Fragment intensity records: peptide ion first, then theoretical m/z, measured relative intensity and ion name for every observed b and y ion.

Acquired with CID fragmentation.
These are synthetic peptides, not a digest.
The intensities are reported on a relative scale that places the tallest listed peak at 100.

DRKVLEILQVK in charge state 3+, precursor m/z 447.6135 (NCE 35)
- 136.571 = 0.3 (b2^2+)
- 147.113 = 11.6 (y1)
- 187.624 = 1.1 (y3^2+)
- 200.619 = 1.6 (b3^2+)
- 244.166 = 4.5 (y4^2+)
- 246.181 = 15.9 (y2)
- 250.153 = 7.8 (b4^2+)
- 272.135 = 6.8 (b2)
- 300.708 = 6.9 (y5^2+)
- 306.695 = 17.3 (b5^2+)
- 365.229 = 1.9 (y6^2+)
- 374.240 = 18.1 (y3)
- 400.230 = 18.0 (b3)
- 421.771 = 5.1 (y7^2+)
- 427.758 = 27.0 (b7^2+)
- 471.305 = 16.2 (y8^2+)
- 487.324 = 99.8 (y4)
- 499.299 = 26.7 (b4)
- 548.330 = 13.5 (b9^2+)
- 597.864 = 18.7 (b10^2+)
- 600.408 = 100.0 (y5)
- 612.383 = 25.7 (b5)
- 613.403 = 10.2 (y10^2+)
- 729.451 = 55.0 (y6)
- 741.425 = 17.4 (b6)
- 842.535 = 8.6 (y7)
- 854.509 = 6.9 (b7)
- 941.603 = 0.6 (y8)
- 967.594 = 2.5 (b8)
- 1069.698 = 0.1 (y9)
- 1095.652 = 1.2 (b9)

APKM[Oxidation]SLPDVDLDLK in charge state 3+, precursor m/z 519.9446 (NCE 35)
- 147.113 = 0.2 (y1)
- 149.100 = 0.1 (b3^2+)
- 169.097 = 0.6 (b2)
- 188.116 = 0.1 (y3^2+)
- 222.617 = 0.5 (b4^2+)
- 260.197 = 22.1 (y2)
- 266.133 = 1.3 (b5^2+)
- 297.192 = 1.0 (b3)
- 302.171 = 0.2 (y5^2+)
- 322.675 = 28.0 (b6^2+)
- 351.705 = 1.4 (y6^2+)
- 371.202 = 2.3 (b7^2+)
- 375.224 = 1.4 (y3)
- 428.715 = 11.2 (b8^2+)
- 444.228 = 2.3 (b4)
- 457.745 = 100.0 (y8^2+)
- 478.250 = 7.5 (b9^2+)
- 488.308 = 4.6 (y4)
- 531.260 = 4.7 (b5)
- 535.763 = 4.8 (b10^2+)
- 592.305 = 1.1 (b11^2+)
- 603.335 = 12.0 (y5)
- 631.321 = 0.2 (y11^2+)
- 644.344 = 57.7 (b6)
- 649.818 = 67.3 (b12^2+)
- 695.368 = 5.5 (y12^2+)
- 702.403 = 7.0 (y6)
- 706.361 = 1.6 (b13^2+)
- 741.396 = 0.2 (b7)
- 743.895 = 1.5 (y13^2+)
- 817.430 = 7.3 (y7)
- 856.423 = 1.5 (b8)
- 914.483 = 63.0 (y8)
- 955.492 = 0.5 (b9)
- 1027.567 = 0.1 (y9)
- 1183.603 = 0.1 (b11)

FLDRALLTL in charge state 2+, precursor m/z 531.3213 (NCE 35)
- 233.150 = 58.2 (y2)
- 261.160 = 5.8 (b2)
- 266.648 = 0.3 (b4^2+)
- 302.166 = 0.3 (b5^2+)
- 346.234 = 19.0 (y3)
- 358.708 = 0.1 (b6^2+)
- 376.187 = 2.3 (b3)
- 401.245 = 3.9 (y7^2+)
- 415.250 = 5.6 (b7^2+)
- 457.787 = 2.2 (y8^2+)
- 459.318 = 5.0 (y4)
- 465.774 = 82.1 (b8^2+)
- 603.325 = 5.2 (b5)
- 686.456 = 3.1 (y6)
- 716.409 = 45.9 (b6)
- 801.483 = 20.0 (y7)
- 829.493 = 100.0 (b7)
- 914.567 = 1.0 (y8)
- 930.541 = 24.1 (b8)

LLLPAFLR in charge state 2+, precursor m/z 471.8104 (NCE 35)
- 175.119 = 0.4 (y1)
- 227.175 = 43.4 (b2)
- 288.203 = 0.6 (y2)
- 302.184 = 8.0 (y5^2+)
- 340.259 = 38.3 (b3)
- 358.726 = 35.6 (y6^2+)
- 415.268 = 0.2 (y7^2+)
- 435.271 = 1.0 (y3)
- 437.312 = 0.6 (b4)
- 506.309 = 1.6 (y4)
- 508.349 = 0.6 (b5)
- 603.361 = 100.0 (y5)
- 655.418 = 0.6 (b6)
- 716.445 = 45.0 (y6)
- 768.502 = 0.5 (b7)
- 829.529 = 0.9 (y7)